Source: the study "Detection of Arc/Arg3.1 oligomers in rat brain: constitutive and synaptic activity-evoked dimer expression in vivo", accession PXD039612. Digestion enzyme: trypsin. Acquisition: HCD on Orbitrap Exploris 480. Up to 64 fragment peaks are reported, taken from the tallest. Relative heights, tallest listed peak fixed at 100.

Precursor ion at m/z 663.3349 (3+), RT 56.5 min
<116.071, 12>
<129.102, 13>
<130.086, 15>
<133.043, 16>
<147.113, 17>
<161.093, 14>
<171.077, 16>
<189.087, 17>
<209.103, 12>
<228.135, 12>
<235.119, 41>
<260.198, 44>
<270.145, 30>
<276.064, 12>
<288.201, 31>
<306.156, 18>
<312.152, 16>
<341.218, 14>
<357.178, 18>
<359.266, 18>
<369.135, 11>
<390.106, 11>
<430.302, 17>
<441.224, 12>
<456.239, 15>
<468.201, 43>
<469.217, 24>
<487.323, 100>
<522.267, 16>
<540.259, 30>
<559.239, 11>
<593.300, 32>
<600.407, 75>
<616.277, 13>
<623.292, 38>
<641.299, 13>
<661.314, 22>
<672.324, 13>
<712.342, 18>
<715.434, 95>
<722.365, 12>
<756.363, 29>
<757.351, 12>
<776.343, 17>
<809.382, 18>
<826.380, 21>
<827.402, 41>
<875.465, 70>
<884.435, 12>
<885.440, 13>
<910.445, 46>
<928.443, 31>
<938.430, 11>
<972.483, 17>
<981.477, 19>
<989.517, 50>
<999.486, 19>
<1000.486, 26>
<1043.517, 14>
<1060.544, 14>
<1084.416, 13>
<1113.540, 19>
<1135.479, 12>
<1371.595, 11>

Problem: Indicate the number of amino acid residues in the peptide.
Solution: The peptide has 19 residues.

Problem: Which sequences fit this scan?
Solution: STVPHAYATANC[+57.0215]DLGAVLK
Chance of being right: 99%
Lower-ranked matches: -

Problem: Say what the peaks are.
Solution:
y5 487.323
y7 715.434
y6 600.407
y8 875.465
y9 989.517
b9-H2O 910.445
y2 260.198
internal PH 235.119
b8 827.402
b6 593.300
b9 928.443
b3-H2O 270.145
internal PHAYA 540.259
b7 756.363
internal PHAY 469.217
b11 1113.540
b10-H2O 981.477
b10 999.486
y3 359.266
internal PHA 306.156
internal DLGA 357.178
y4 430.302
y9-NH3 972.483
y1 147.113
b2 189.087
b5 522.267
imm(C(cam)) 133.043
b2-H2O 171.077
y1-NH3 130.086
y10-NH3 1043.517
internal LGAV 341.218
y10 1060.544
a2 161.093
internal PHAYAT 641.299
y1-H2O 129.102
internal GAV 228.135
internal C[+57.0215]D 276.064
internal NC[+57.0215]D 390.106
Likely interfering peptide: HAC[+57.0215]VPVDFEEVHVSSNADEEDIR [z=4] - b2 209.103, y2 288.201, b3 369.135, b4 468.201, y5 661.314, y6 776.343, y10 1135.479